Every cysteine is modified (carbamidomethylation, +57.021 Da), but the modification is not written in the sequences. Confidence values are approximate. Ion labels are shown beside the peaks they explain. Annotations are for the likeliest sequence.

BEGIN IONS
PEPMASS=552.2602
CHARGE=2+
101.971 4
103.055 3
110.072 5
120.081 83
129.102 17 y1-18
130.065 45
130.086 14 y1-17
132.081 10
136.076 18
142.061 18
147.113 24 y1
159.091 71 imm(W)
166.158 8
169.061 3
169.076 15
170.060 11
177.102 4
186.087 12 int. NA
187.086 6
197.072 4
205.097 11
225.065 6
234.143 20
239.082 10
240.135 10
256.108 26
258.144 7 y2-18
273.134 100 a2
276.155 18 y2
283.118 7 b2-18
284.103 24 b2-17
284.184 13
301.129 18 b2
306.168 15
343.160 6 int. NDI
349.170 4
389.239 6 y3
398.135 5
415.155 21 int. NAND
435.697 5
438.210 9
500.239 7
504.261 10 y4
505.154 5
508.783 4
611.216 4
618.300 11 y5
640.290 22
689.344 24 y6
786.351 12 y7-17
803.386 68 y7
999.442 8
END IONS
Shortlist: {"NWNANDIEK": "very high, 99%"}
Modified residues: none
Calculated mass: 1102.5043 Da
Share of listed intensity explained: 53%
Order not shown by the fragments: N1-W2

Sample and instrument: Enzyme: trypsin. Instrument of acquisition: Q Exactive. The peak lists were processed by MaxQuant, which moves fragments of known charge to their 1+ m/z.